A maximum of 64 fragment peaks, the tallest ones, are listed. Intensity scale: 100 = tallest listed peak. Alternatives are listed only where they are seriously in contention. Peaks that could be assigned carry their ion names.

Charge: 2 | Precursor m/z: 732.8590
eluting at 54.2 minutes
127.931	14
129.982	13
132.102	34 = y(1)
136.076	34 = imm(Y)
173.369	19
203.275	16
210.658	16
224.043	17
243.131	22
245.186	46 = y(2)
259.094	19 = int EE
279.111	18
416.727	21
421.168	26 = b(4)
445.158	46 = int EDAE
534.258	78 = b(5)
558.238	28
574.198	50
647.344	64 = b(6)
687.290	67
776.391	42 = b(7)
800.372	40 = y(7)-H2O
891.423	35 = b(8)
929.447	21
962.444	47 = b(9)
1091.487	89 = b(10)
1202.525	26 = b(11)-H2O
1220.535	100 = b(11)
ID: GAYELLEDAEEIL (99%)
Mods: none
Chemical formula: C65H101N13O25
Theoretical neutral mass: 1463.7032 Da
Intensity explained: 69%
Cleavages seen: 9 of 12
From protein: NADH-quinone oxidoreductase subunit E (nuoE, A0A0D8FWK8)
Organism: Ferrimicrobium acidiphilum
Cleavage: one end was not made by the enzyme
Order taken from the database: G1-E4

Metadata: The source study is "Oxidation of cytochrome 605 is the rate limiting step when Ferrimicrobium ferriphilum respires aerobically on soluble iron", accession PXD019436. Material from Ferrimicrobium acidiphilum DSM 19497 was analysed. The proteins underwent trypsin digestion. MS2 spectra: HCD, acquired on Orbitrap Fusion.